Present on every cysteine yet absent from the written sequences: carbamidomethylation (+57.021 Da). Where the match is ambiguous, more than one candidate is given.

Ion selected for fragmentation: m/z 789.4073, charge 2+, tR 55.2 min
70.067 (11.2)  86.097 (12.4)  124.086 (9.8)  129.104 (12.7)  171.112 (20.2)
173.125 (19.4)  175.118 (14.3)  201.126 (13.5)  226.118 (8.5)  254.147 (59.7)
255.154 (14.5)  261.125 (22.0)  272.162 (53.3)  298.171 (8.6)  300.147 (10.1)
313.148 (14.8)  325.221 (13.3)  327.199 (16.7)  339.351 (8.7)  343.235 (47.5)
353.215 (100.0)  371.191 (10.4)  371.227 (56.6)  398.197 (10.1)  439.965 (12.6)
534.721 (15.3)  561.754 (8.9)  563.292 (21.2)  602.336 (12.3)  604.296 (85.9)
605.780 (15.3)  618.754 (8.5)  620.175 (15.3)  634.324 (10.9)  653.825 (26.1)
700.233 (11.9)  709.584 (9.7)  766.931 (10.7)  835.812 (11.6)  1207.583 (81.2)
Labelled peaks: y1 = 175.12; y5 = 563.29; y6 = 634.32; y12 = 1207.58; y12(2+) = 604.30; y13(2+) = 653.83; b2 = 171.11; b3 = 272.16; b4 = 371.23; b3-H2O = 254.15; b4-H2O = 353.22; a4 = 343.24; int. APG = 226.12; int. PGSA = 313.15; P immonium = 70.07
Ranking: {"VATVPGSAFNAPGYAR": 0.90}
Chemical formula: C71H108N20O21
Precursor error: +0.2 ppm
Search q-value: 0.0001
From protein: Aminotransferase (avtA, I3R379)
Species: Haloferax mediterranei
Observed mass: 1576.800 Da
Residues whose order the peaks leave open: V1-A2, P5-N10, P12-A15

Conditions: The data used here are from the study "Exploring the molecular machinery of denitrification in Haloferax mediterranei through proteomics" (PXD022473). The sample was sourced from Haloferax mediterranei ATCC 33500. Experimental condition: strain: R-4 (ATCC 33500); material: membrane fraction (detergent micelles); genotype: wild type; treatment: anaerobic with 50 mM nitrate (denitrifying); time: 6 days anaerobic incubation; medium: 20% salt water with 0.5% yeast extract; extract: Triton X-100 solubilised membrane proteins; method: reversed-phase peptide LC, positive ESI QTOF, Auto MS/MS. The peptides come from proteins digested with trypsin. Fragmentation mode: CID.